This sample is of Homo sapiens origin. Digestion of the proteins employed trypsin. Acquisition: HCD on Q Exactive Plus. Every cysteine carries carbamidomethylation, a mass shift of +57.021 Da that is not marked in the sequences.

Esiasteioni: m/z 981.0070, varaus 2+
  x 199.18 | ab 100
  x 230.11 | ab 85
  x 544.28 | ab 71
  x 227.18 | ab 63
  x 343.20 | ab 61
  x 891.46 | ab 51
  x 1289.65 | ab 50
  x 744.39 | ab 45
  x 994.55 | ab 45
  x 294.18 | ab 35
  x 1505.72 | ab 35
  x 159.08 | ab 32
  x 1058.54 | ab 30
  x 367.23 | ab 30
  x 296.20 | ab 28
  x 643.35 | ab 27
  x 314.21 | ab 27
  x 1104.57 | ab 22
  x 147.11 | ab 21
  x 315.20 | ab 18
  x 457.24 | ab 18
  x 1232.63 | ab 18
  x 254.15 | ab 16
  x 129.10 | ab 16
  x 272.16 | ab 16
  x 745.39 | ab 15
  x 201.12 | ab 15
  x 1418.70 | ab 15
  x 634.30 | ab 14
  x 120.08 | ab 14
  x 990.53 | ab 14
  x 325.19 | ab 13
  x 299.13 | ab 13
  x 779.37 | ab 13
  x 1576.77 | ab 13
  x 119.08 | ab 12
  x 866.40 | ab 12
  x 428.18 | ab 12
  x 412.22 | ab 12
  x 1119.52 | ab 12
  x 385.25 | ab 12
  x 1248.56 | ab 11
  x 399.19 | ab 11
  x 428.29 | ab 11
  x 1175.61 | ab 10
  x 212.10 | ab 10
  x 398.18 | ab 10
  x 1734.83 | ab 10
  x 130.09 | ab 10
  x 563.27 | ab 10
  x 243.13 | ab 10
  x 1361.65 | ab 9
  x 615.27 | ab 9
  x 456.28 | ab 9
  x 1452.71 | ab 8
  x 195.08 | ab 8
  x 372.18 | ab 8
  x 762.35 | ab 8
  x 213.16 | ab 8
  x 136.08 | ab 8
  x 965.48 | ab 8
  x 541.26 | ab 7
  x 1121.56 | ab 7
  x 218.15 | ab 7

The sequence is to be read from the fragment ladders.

The precursor, m/z 981.0070 with charge state 2+, has neutral mass 1959.999 Da.

y ions, from the C-terminus, starting at water plus a proton (19.018):
y1 147.11: +128.09 = K
y2 294.18: +147.07 = F
y3 457.24: +163.06 = Y
y4 544.28: +87.04 = S
y5 643.35: +99.07 = V
y6 744.39: +101.04 = T
y7 891.46: +147.07 = F
y8 990.53: +99.07 = V
y9 1104.57: +114.04 = N
y10 1175.61: +71.04 = A
y11 1232.63: +57.02 = G
y12 1289.65: +57.02 = G
y13 1418.70: +129.05 = E
y14 1505.72: +87.02 = S
y15 1576.77: +71.05 = A
y17 1734.83: +158.06 = maybe A + S, or G + T; order not shown
From the last y ion to the intact peptide (MH+): 226.18 = a mass that would fit L/I + L/I

The b-ion series, read from the N-terminus, with a start of 1.007 (one proton):
b2 227.18: +226.17 = a mass that would fit L/I + L/I
b3 314.21: +87.03 = S
b4 385.25: +71.04 = A
b5 456.28: +71.03 = A

Reading, N- to C-terminus: [226.17]SAASEGGANVFTVSYFK (unresolved stretches are given as masses).

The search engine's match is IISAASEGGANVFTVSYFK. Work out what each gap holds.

226.17 Da is II, whose residues add up to 226.168.
Peptide mass: 1959.994 Da (calculated).

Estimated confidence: firm
Fragment annotation:
147.11	y(1)
294.18	y(2)
457.24	y(3)
544.28	y(4)
643.35	y(5)
744.39	y(6)
891.46	y(7)
990.53	y(8)
1104.57	y(9)
1175.61	y(10)
1232.63	y(11)
1289.65	y(12)
1418.70	y(13)
1505.72	y(14)
1576.77	y(15)
1734.83	y(17)
227.18	b(2)
314.21	b(3)
385.25	b(4)
456.28	b(5)
129.10	y(1)-H2O
130.09	y(1)-NH3
296.20	b(3)-H2O
367.23	b(4)-H2O
199.18	a(2)
428.29	a(5)
159.08	internal SA
201.12	internal IS
254.15	internal ISA-H2O
272.16	internal ISA
120.08	F immonium
136.08	Y immonium
Probable second peptide in the scan: TQLEELEDELQATEDAK, 2+, precursor 981.46. Ions: y(2) 218.15, b(2) 230.11, b(3) 343.20, y(5) 563.27, y(6) 634.30, y(10) 1119.52, y(11) 1248.56, y(12) 1361.65